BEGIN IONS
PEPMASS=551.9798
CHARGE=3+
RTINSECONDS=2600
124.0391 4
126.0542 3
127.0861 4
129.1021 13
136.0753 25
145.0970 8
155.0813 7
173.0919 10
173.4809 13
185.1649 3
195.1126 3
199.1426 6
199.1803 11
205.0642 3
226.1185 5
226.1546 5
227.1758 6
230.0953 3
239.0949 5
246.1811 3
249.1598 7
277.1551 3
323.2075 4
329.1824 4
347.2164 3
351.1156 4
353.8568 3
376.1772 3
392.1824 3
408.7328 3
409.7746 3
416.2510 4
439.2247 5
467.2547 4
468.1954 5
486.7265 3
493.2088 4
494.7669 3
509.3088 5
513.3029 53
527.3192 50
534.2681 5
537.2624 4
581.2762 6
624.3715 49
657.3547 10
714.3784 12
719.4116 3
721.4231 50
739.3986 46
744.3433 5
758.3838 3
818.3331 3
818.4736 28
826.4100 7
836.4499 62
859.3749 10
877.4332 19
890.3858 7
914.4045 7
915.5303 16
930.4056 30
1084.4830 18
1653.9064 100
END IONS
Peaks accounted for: 416.2510 is y4, 513.3029 is y5, 739.3986 is y7, 836.4499 is y8, 467.2547 is y9^2, 527.3192 is b5, 624.3715 is b6, 721.4231 is b7, 818.4736 is b8, 915.5303 is b9, 173.0919 is y2-H2O, 509.3088 is b5-H2O, 127.0861 is int(GP-CO), 155.0813 is int(GP), 195.1126 is int(PP), 226.1546 is int(PK), 323.2075 is int(PPK)
Top candidate: KLVEGPPPPPEPPKTA (very likely)
Modifications: none | Error: +2.3 ppm | Share of listed intensity explained: 49% | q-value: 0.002 | Source protein: Large ribosomal subunit protein uL22m (MRPL22, Q9NWU5) | Protein positions: 171-186 | Taxon: Homo sapiens

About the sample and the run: The biological material was derived from Homo sapiens. The workflow contained no protease digestion step. The mass spectrometer used for acquisition was Orbitrap Fusion.